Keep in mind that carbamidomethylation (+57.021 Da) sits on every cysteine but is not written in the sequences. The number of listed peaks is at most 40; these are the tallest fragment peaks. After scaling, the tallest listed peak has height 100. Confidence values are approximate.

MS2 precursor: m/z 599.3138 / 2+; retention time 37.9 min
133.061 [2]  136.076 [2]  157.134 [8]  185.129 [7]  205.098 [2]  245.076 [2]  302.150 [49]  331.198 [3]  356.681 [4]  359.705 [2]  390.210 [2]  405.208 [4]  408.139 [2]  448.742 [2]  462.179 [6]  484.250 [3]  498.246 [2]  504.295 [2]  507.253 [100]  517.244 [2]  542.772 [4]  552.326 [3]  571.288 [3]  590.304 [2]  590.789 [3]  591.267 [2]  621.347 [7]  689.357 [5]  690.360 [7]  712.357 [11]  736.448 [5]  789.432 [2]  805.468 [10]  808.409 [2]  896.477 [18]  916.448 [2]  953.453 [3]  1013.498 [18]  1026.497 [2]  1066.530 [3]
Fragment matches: 205.098: y1, 302.150: y2, 462.179: y3, 916.448: y7, 1013.498: y8, 507.253: y8++, 542.772: y9++, 185.129: b2, 736.448: b7, 896.477: b8, 448.742: b8++, 157.134: a2, 590.304: precursor-H2O++, 552.326: internal-PGRQL, 712.357: internal-PGRQLC
Candidate peptides:
1) LAPGRQLCPW (confidence 99%)
Modified residues: only the fixed ones
Elemental formula: C54H84N16O13S
Monoisotopic mass: 1196.6124 Da
Share of listed intensity explained: 74%
Neutral mass: 1196.613 Da
Residues whose order the peaks leave open: G4-L7

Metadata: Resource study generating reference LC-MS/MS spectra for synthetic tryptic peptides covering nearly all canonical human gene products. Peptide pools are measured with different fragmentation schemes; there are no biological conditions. Sample details: run type: standard. Fragmentation: HCD. Material: synthetic peptides.